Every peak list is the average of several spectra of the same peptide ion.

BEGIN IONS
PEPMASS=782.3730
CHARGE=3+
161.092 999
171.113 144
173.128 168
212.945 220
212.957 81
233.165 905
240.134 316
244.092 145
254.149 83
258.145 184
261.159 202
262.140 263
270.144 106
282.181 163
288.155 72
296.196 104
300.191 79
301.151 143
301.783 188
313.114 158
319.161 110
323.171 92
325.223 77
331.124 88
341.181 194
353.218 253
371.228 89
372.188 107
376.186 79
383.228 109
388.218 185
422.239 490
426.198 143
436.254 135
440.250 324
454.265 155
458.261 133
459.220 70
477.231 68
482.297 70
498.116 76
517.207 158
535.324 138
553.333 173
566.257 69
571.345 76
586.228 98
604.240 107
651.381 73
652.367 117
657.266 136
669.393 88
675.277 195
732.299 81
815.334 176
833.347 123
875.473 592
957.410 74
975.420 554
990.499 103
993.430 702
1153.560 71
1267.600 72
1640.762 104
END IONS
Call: F(+0.98)IDQSISANTNYDPSRFPSGK
How sure: fairly confident, 90%
Runners-up: none close
Monoisotopic mass: 2344.0972 Da
Bond coverage: 7 of 20
Protein match: Ribonucleoside-diphosphate reductase 1 subunit alpha (nrdA, P00452)
Protein positions: 688-708
Species: Escherichia coli
Order not shown by the fragments: F1-I2, D3-I6, S7-T10, P14-F17, P18-K21
Identified fragments:
388.218  y4
875.473  y8
990.499  y9 +D
1153.560  y10 +Y
1267.600  y11 +N
1640.762  y15
262.140  b2 +F(+0.98)I

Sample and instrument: The sample is from Escherichia coli. Peptide fragmentation: HCD.